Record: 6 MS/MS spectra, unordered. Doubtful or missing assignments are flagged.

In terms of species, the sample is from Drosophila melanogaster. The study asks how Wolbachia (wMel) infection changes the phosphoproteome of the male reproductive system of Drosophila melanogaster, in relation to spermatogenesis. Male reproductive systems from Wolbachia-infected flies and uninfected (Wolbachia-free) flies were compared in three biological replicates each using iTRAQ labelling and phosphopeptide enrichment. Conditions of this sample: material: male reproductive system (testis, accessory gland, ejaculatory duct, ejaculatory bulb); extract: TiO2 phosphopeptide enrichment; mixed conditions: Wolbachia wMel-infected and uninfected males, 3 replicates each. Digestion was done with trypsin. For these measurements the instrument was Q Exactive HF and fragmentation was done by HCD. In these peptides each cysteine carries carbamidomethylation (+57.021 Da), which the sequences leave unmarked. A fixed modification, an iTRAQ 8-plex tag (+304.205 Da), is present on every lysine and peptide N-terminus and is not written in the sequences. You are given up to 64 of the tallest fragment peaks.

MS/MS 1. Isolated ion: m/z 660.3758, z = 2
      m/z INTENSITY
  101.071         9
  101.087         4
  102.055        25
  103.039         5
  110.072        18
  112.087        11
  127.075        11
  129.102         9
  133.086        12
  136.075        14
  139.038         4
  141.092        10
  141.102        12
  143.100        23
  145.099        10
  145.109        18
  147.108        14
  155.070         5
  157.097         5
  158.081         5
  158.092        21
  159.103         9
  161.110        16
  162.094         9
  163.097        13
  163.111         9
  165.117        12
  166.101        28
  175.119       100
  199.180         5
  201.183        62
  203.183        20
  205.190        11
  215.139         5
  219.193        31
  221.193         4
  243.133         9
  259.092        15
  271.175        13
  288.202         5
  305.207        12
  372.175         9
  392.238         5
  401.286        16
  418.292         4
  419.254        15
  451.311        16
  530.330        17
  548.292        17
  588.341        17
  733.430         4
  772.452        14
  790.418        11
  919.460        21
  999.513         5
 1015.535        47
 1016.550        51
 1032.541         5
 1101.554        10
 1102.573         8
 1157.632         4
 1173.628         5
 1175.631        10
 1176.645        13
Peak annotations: 175.119 [y1] | 288.202 [y2] | 401.286 [y3] | 530.330 [y4] | 772.452 [y6] | 419.254 [b1] | 548.292 [b2] | 790.418 [b4] | 919.460 [b5] | 1032.541 [b6] | 158.092 [y1-NH3] | 271.175 [y2-NH3] | 1015.535 [b6-NH3] | 372.175 [internal ELE] | 102.055 [immonium E] | 112.087 [immonium R-NH3]
Top candidate: NELEELLR (prob. 99%)

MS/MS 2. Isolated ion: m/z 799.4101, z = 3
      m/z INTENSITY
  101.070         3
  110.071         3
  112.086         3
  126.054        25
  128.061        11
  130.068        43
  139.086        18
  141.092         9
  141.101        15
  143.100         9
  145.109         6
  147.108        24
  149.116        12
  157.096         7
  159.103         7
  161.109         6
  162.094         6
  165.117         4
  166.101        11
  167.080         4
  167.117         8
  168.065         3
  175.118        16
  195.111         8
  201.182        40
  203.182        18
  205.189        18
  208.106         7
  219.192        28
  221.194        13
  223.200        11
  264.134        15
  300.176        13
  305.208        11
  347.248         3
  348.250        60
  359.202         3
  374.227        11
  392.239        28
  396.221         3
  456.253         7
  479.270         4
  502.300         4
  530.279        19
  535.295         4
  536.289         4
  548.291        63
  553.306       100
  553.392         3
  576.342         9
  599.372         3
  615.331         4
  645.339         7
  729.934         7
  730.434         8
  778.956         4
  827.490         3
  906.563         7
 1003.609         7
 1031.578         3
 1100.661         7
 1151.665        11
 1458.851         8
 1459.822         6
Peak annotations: 175.118 [y1] | 359.202 [y3] | 456.253 [y4] | 553.306 [y5] | 392.239 [b1] | 479.270 [b2] | 535.295 [y5-H2O] | 536.289 [y5-NH3] | 1151.665 [y8-H3PO4] | 576.342 [y8-H3PO4(2+)] | 1458.851 [y11-H3PO4] | 729.934 [y11-H3PO4(2+)] | 548.291 [b3-H3PO4] | 645.339 [b4-H3PO4] | 502.300 [internal PPPPL] | 112.086 [immonium R-NH3] | 730.434 [y11-H3PO4(2+) 13C]
Top candidate: SSS[+79.9663]PPPPLPKS[+79.9663]PPPSR (prob. 98%)

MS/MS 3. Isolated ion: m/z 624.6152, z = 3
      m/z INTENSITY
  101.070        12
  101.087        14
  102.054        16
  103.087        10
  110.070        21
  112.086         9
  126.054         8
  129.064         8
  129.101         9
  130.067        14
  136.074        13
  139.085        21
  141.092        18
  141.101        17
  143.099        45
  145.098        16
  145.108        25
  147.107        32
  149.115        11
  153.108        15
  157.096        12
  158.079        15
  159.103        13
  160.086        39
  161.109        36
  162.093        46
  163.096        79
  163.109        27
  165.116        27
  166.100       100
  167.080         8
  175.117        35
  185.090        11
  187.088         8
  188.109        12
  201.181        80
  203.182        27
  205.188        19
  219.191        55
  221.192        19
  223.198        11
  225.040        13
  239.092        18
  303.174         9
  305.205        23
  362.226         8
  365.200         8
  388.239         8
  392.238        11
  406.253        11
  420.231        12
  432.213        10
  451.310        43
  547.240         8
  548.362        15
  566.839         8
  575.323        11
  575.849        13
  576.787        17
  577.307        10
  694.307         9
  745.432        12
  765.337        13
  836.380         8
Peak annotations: 175.117 [y1] | 303.174 [y2] | 432.213 [y3] | 547.240 [y4] | 694.307 [y5] | 765.337 [y6] | 836.380 [y7] | 392.238 [b1] | 101.070 [immonium Q] | 102.054 [immonium E] | 112.086 [immonium R-NH3]
Top candidate: SS[+79.9663]SSTTTAAFDEQR (prob. 30%) or SSS[+79.9663]STTTAAFDEQR (prob. 25%) or SSSS[+79.9663]TTTAAFDEQR (prob. 15%) or SSSST[+79.9663]TTAAFDEQR (prob. 10%)
The site of the modification is ambiguous.

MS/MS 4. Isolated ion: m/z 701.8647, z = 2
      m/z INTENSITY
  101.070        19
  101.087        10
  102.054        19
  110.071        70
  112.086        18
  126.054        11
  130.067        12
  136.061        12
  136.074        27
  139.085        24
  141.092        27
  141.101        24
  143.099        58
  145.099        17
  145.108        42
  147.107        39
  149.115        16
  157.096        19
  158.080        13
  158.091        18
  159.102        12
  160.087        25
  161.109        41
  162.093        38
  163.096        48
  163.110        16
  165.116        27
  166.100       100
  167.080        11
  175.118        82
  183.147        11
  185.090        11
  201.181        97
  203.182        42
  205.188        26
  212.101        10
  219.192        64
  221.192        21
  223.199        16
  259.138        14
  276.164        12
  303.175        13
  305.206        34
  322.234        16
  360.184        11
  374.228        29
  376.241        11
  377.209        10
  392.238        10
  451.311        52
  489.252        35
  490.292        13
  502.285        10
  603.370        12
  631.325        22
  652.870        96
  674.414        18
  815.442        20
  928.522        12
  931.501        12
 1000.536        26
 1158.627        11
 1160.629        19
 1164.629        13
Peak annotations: 175.118 [y1] | 276.164 [y2] | 377.209 [y3] | 490.292 [y4] | 603.370 [y5] | 674.414 [y6] | 158.091 [y1-NH3] | 259.138 [y2-NH3] | 360.184 [y3-NH3] | 502.285 [b2-H3PO4] | 631.325 [b3-H3PO4] | 815.442 [b5-H3PO4] | 928.522 [b6-H3PO4] | 652.870 [prec-H3PO4(2+)] | 101.070 [immonium Q] | 102.054 [immonium E] | 112.086 [immonium R-NH3]
Top candidate: S[+79.9663]QEALLTTR (prob. 99%)

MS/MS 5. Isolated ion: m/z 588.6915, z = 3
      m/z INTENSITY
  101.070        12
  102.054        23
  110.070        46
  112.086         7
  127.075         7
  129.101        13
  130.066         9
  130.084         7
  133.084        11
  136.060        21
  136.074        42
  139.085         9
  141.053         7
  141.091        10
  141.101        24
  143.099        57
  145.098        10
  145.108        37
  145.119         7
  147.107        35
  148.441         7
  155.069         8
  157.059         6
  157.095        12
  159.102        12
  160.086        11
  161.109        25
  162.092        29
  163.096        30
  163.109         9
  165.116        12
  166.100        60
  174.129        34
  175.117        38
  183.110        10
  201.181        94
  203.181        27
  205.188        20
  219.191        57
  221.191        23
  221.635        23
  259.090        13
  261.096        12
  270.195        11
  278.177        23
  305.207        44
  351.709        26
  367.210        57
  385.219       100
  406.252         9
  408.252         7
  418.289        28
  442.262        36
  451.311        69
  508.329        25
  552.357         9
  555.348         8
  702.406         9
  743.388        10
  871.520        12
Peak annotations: 451.311 [y1] | 508.329 [y2] | 442.262 [b1] | 221.635 [b1(2+)] | 555.348 [b2] | 278.177 [b2(2+)] | 702.406 [b3] | 351.709 [b3(2+)] | 408.252 [b4(2+)] | 367.210 [y4-H2O(2+)] | 102.054 [immonium E] | 110.070 [immonium H] | 305.207 [intact tag]
Top candidate: HLFLVVNEGK (prob. 95%)

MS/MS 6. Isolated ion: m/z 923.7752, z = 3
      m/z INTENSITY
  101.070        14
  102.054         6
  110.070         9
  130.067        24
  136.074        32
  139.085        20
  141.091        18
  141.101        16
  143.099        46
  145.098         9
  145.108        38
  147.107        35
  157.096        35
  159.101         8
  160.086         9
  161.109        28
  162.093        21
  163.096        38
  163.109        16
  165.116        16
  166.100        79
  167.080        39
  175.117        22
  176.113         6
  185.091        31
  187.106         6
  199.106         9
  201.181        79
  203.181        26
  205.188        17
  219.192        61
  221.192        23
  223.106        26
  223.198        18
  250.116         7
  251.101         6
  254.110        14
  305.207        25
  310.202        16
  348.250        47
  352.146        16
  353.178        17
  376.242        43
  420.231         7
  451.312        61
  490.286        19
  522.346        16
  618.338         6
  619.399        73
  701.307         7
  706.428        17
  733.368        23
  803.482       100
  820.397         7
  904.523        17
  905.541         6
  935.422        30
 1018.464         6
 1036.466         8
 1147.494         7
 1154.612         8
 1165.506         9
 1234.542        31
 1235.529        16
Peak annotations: 451.312 [y1] | 522.346 [y2] | 619.399 [y3] | 310.202 [y3(2+)] | 706.428 [y4] | 803.482 [y5] | 904.523 [y6] | 1154.612 [y8] | 376.242 [b1] | 490.286 [b2] | 618.338 [b3] | 733.368 [b4] | 820.397 [b5] | 935.422 [b6] | 1036.466 [b7] | 1165.506 [b8] | 1018.464 [b7-H2O] | 1147.494 [b8-H2O] | 1234.542 [b9-H3PO4] | 348.250 [a1] | 352.146 [internal SYT] | 353.178 [internal PSPA] | 101.070 [immonium Q] | 102.054 [immonium E] | 136.074 [immonium Y] | 305.207 [intact tag]
Top candidate: ANQDSDTES[+79.9663]PSVSYTPSPAK (prob. 85%) or ANQDSDTESPS[+79.9663]VSYTPSPAK (prob. 10%)
The site of the modification is ambiguous.